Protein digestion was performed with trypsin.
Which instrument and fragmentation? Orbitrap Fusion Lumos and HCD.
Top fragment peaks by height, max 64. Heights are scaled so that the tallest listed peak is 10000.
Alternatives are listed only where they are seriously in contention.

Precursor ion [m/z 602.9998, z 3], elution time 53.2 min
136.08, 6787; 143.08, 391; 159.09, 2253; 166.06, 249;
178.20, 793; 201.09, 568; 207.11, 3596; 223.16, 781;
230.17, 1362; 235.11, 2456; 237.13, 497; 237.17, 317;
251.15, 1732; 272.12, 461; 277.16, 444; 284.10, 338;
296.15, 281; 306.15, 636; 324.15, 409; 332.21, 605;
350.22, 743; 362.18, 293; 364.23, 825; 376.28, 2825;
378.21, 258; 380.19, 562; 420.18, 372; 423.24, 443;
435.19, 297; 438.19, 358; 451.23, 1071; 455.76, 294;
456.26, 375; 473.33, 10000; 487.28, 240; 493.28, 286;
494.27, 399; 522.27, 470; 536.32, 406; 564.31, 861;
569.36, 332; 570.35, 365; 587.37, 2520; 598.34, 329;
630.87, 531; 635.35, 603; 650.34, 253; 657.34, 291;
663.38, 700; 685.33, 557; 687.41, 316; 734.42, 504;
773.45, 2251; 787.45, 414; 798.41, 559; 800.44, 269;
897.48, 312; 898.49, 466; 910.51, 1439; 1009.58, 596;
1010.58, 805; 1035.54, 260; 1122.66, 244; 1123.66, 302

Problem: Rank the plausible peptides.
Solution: YAAELHLVHWNPK[+229.1629] (very strong, 99%)

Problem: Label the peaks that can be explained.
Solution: y2 473.33 | imm Y 136.08 | a2 207.11 | y1 376.28 | y3 587.37 | b2 235.11 | imm W 159.09 | y4 773.45 | LH internal 251.15 | y5 910.51 | tag ion 230.17 | AELH internal 451.23 | LHL internal 364.23 | LH-CO internal 223.16 | HLV internal 350.22 | b3 306.15 | y6 1009.58 | AE internal 201.09 | ELH internal 380.19 | b7 798.41 | b6 685.33 | VH internal 237.13 | AAE internal 272.12 | HW internal 324.15 | AA internal 143.08 | y3-NH3 570.35 | HWN internal 438.19 | y3-H2O 569.36 | y2++ 237.17 | b8 897.48 | y7 iso1 1123.66 | b4 435.19 | y5++ 455.76 | ELH-H2O internal 362.18 | a6 657.34 | ELHL internal 493.28 | HW-CO internal 296.15 | y7 1122.66 | HLVH internal 487.28

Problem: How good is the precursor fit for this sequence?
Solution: The calculated m/z comes out at 602.9999, for an error of -0.2 ppm.

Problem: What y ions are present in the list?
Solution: y1, y2, y3, y4, y5, y6 and y7.

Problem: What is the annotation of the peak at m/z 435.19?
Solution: It is b4 at m/z 435.19: the first 4 residues (YAAE), charge 1+.